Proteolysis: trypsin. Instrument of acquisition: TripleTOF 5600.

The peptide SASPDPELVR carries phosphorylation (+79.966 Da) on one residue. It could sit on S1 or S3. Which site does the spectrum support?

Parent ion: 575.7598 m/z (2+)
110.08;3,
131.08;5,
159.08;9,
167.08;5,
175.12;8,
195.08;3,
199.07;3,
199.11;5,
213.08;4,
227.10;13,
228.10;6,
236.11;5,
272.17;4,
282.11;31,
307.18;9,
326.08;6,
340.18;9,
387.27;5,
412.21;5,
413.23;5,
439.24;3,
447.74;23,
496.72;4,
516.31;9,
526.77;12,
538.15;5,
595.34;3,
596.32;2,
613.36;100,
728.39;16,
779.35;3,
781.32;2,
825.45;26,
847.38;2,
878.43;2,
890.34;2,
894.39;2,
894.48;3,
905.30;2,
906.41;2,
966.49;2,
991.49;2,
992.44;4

What is seen for b2 at 159.08, y8++ at 496.72 and y8 at 992.44 fits S3 and does not fit S1. The modification is located at S3, i.e. SAS(+79.97)PDPELVR.

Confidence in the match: 0.99
Peak assignments: 131.08 -> a2 | 159.08 -> b2 | 175.12 -> y1 | 227.10 -> internal PE | 228.10 -> b3-H3PO4 | 307.18 -> y5++ | 326.08 -> b3 | 340.18 -> internal PEL | 387.27 -> y3 | 413.23 -> y7++ | 447.74 -> y8-H3PO4++ | 496.72 -> y8++ | 516.31 -> y4 | 526.77 -> prec-H3PO4++ | 538.15 -> b5 | 595.34 -> y5-H2O | 613.36 -> y5 | 728.39 -> y6 | 779.35 -> b8-H3PO4 | 825.45 -> y7 | 878.43 -> b9-H3PO4 | 992.44 -> y8